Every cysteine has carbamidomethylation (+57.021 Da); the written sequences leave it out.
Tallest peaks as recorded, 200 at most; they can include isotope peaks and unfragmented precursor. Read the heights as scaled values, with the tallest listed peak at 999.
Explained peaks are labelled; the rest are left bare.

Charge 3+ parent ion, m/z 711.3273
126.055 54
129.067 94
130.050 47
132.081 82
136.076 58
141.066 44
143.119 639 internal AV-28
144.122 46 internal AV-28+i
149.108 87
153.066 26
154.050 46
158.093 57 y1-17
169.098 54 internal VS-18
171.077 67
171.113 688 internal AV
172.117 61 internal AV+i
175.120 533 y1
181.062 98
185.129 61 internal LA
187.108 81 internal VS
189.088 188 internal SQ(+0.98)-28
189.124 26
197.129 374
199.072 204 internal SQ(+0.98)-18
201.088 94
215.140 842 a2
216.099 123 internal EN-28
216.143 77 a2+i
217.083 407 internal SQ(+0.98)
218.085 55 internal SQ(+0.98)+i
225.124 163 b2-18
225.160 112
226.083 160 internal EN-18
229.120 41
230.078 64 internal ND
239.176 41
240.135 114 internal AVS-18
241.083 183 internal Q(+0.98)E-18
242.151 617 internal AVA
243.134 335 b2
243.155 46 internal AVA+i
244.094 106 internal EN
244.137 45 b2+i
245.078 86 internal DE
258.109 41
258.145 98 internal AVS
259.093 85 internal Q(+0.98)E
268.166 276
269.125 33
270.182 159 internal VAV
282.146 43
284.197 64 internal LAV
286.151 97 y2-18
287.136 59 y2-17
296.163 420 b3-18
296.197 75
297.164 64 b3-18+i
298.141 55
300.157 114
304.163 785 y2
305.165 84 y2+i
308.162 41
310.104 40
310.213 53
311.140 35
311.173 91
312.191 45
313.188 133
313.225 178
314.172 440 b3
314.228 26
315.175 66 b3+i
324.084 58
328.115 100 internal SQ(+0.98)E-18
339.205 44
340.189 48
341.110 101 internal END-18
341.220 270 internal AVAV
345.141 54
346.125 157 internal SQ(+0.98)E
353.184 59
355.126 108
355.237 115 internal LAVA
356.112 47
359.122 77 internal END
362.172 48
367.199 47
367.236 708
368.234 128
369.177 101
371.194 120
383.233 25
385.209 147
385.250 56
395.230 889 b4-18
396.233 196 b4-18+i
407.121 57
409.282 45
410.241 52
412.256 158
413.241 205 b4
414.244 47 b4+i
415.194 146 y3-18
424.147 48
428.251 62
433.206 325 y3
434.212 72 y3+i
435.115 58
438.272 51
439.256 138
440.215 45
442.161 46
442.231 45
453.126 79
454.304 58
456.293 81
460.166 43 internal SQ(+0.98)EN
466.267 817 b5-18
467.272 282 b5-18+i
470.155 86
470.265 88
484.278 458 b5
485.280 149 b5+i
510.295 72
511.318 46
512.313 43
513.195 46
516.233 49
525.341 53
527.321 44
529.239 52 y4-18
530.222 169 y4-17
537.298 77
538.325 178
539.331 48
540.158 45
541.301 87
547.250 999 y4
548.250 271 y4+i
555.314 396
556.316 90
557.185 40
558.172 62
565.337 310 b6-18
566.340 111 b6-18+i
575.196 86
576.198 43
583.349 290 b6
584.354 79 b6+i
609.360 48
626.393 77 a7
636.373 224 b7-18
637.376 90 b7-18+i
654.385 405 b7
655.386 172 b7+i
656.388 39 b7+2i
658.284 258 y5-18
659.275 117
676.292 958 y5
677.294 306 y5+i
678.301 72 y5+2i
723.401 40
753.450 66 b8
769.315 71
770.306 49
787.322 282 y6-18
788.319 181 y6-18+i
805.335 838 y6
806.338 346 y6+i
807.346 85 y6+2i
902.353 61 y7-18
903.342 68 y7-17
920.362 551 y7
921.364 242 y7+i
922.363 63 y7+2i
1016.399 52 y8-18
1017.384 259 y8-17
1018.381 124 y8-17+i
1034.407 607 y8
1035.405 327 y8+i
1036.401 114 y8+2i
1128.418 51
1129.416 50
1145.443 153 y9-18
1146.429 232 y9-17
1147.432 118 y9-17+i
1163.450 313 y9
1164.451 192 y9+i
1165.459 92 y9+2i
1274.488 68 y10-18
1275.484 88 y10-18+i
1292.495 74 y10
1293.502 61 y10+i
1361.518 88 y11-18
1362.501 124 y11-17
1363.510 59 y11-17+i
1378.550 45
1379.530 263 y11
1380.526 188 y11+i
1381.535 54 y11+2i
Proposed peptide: ELAVAVAVSQ(+0.98)ENDEENEER (firm)
Modified residues: deamidation on Q10; Elemental formula: C86H138N24O39; Explained intensity: 76%; Cleavages seen: 17 of 18; Taxon: Homo sapiens; Neutral mass: 2130.960 Da

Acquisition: The material is from Homo sapiens. Digestion protease: trypsin. MS2 fragmentation method: HCD.